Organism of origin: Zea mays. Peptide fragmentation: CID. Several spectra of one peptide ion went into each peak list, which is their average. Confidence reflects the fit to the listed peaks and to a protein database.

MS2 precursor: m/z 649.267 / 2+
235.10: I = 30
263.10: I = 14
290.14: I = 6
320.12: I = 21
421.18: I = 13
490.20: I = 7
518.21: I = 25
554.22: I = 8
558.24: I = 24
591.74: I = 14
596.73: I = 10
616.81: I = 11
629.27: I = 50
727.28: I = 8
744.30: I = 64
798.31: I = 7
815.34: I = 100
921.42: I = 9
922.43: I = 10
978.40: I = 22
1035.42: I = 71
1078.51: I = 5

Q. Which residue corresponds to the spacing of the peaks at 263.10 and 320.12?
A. Gap 57.02: glycine (G), residue mass 57.02.

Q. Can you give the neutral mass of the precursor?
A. A neutral mass of 1296.519 Da follows from (m/z − 1.00728) × 2.

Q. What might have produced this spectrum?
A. {"DFGYADAHMDR": "99%"}

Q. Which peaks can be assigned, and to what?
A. 235.10 -> a2, 263.10 -> b2, 290.14 -> y2, 320.12 -> b3, 421.18 -> y3, 518.21 -> y9++, 554.22 -> b5, 558.24 -> y4, 591.74 -> y10++, 629.27 -> y5, 744.30 -> y6, 798.31 -> y7-NH3, 815.34 -> y7, 978.40 -> y8, 1035.42 -> y9

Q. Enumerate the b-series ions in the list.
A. b2, b3 and b5.

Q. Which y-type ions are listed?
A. y2, y3, y4, y5, y6, y7, y8, y9 and y10.

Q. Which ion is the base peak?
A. m/z 815.34 represents y7, namely the last 7 residues (ADAHMDR), charge 1+.